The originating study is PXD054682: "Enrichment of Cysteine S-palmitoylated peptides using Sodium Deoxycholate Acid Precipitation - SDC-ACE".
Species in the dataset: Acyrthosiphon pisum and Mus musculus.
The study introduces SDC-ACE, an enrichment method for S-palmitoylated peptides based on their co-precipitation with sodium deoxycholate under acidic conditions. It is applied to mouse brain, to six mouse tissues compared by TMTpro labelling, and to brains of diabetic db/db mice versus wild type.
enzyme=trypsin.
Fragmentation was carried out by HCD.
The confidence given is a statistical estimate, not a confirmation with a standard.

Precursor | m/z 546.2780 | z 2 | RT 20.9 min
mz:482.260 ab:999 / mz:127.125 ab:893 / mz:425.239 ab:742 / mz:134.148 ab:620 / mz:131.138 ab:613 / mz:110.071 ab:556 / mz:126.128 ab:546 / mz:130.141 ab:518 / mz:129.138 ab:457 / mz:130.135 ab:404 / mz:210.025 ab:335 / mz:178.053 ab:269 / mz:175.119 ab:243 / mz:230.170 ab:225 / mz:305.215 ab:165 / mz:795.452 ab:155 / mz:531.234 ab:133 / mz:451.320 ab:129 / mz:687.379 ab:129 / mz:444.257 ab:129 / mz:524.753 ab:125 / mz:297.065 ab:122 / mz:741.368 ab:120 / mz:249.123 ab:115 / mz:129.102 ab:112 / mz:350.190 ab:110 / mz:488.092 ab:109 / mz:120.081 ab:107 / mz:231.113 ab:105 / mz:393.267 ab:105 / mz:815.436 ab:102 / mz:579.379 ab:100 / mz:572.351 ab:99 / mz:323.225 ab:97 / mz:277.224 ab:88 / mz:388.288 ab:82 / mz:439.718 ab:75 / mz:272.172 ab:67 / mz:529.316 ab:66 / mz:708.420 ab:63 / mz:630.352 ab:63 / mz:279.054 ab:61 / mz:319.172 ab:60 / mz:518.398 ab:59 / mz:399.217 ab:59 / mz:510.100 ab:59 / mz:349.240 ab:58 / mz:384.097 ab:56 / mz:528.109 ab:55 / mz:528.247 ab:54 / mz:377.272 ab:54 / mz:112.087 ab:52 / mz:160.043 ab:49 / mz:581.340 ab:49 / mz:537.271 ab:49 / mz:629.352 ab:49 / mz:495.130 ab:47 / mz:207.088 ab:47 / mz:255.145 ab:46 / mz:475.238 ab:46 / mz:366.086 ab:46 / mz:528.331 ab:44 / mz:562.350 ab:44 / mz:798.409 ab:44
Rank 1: EFQDKTAPR (confidence 90%)
Mods: none
Theoretical neutral mass: 1090.5407 Da
Explained intensity: 11%
Bond coverage: 6 of 8
From protein: Carnitine O-palmitoyltransferase 1, muscle isoform (Cpt1b, Q924X2)
Location: 210-218
Protein's organism: Mus musculus
Stretches of unproven order: E1-F2, T6-A7
Interpreted peaks:
mz:482.260 ab:999 "n/a" / mz:127.125 ab:893 "n/a" / mz:425.239 ab:742 "n/a" / mz:134.148 ab:620 "n/a" / mz:131.138 ab:613 "n/a" / mz:110.071 ab:556 "n/a" / mz:126.128 ab:546 "n/a" / mz:130.141 ab:518 "n/a" / mz:129.138 ab:457 "n/a" / mz:130.135 ab:404 "n/a" / mz:210.025 ab:335 "n/a" / mz:178.053 ab:269 "n/a" / mz:175.119 ab:243 "y1+" / mz:230.170 ab:225 "n/a" / mz:305.215 ab:165 "n/a" / mz:795.452 ab:155 "n/a" / mz:531.234 ab:133 "n/a" / mz:451.320 ab:129 "n/a" / mz:687.379 ab:129 "y6+" / mz:444.257 ab:129 "y4+" / mz:524.753 ab:125 "n/a" / mz:297.065 ab:122 "n/a" / mz:741.368 ab:120 "n/a" / mz:249.123 ab:115 "a2+" / mz:129.102 ab:112 "n/a" / mz:350.190 ab:110 "n/a" / mz:488.092 ab:109 "n/a" / mz:120.081 ab:107 "immonium F" / mz:231.113 ab:105 "n/a" / mz:393.267 ab:105 "n/a" / mz:815.436 ab:102 "y7+" / mz:579.379 ab:100 "n/a" / mz:572.351 ab:99 "y5+" / mz:323.225 ab:97 "n/a" / mz:277.224 ab:88 "n/a" / mz:388.288 ab:82 "n/a" / mz:439.718 ab:75 "n/a" / mz:272.172 ab:67 "y2+" / mz:529.316 ab:66 "n/a" / mz:708.420 ab:63 "n/a" / mz:630.352 ab:63 "n/a" / mz:279.054 ab:61 "n/a" / mz:319.172 ab:60 "n/a" / mz:518.398 ab:59 "n/a" / mz:399.217 ab:59 "y7-H2O++" / mz:510.100 ab:59 "n/a" / mz:349.240 ab:58 "n/a" / mz:384.097 ab:56 "n/a" / mz:528.109 ab:55 "n/a" / mz:528.247 ab:54 "n/a" / mz:377.272 ab:54 "n/a" / mz:112.087 ab:52 "immonium R-NH3" / mz:160.043 ab:49 "n/a" / mz:581.340 ab:49 "n/a" / mz:537.271 ab:49 "precursor-H2O++" / mz:629.352 ab:49 "n/a" / mz:495.130 ab:47 "n/a" / mz:207.088 ab:47 "n/a" / mz:255.145 ab:46 "y2-NH3+" / mz:475.238 ab:46 "n/a" / mz:366.086 ab:46 "n/a" / mz:528.331 ab:44 "n/a" / mz:562.350 ab:44 "n/a" / mz:798.409 ab:44 "y7-NH3+"